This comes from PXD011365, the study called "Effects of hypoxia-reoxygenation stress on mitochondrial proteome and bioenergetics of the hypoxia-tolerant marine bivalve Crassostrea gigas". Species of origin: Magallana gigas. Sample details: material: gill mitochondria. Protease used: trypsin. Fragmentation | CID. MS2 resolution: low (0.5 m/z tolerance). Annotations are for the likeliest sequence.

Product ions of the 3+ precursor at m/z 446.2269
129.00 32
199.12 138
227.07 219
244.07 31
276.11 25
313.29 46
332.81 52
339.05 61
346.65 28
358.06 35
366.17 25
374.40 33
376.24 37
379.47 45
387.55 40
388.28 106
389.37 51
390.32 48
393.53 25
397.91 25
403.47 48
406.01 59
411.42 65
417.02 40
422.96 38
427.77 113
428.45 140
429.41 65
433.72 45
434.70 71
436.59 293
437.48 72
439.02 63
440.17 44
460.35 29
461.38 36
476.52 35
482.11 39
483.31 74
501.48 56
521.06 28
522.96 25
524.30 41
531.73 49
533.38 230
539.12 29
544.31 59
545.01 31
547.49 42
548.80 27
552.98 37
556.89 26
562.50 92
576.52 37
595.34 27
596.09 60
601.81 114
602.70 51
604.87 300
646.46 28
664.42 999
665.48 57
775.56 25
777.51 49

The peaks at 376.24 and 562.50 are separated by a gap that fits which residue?
Gap 186.26: tryptophan (W), residue mass 186.08.

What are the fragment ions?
[(376.24, "y4"), (562.50, "y5"), (604.87, "y11^2"), (244.07, "b3"), (388.28, "b8^2"), (227.07, "b3-NH3")]

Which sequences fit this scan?
1) GADQGKFAWTAGK (confidence 0.99)